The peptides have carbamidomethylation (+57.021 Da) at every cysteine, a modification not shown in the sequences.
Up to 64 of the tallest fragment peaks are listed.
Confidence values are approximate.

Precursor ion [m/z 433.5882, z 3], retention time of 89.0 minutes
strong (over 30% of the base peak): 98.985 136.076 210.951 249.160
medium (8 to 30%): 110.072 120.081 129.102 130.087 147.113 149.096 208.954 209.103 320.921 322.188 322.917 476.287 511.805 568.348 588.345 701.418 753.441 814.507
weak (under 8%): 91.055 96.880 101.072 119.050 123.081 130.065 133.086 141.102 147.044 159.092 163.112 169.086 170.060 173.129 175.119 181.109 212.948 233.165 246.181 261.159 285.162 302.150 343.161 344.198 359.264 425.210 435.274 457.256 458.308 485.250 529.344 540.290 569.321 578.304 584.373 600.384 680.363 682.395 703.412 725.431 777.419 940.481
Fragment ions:
- 147.113: y1
- 246.181: y2
- 359.264: y3
- 588.345: y5
- 701.418: y6
- 814.507: y7
- 476.287: y8++
- 511.805: y9++
- 568.348: y10++
- 485.250: b4
- 940.481: b8
- 129.102: y1-H2O
- 130.087: y1-NH3
- 249.160: a2
- 457.256: a4
- 181.109: int(AH-CO)
- 209.103: int(AH)
- 322.188: int(IAH)
- 343.161: int(LND)
- 435.274: int(IAHI)
- 110.072: imm(H)
- 136.076: imm(Y)
Leading candidate: YIAHILNDIVK - 0.99
Modified residues: none | Formula: C61H99N15O16 | Precursor mass error: +2.6 ppm | Bonds covered: 9 of 10 | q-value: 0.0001 | From protein: Nonsense-mediated mRNA decay factor EBS1 (EBS1, Q03466) | Protein's organism: Saccharomyces cerevisiae | Order not fixed by the main ion series: N7-D8

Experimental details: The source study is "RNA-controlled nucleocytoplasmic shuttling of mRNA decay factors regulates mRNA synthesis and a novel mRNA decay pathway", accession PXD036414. The sample was taken from Saccharomyces cerevisiae. Sample details: treatment: anti-FLAG pull-down (bait Xrn1-FLAG); extract: SDS-PAGE in-gel tryptic digest. For digestion, trypsin was used. Note that the data were acquired on Q Exactive with HCD fragmentation.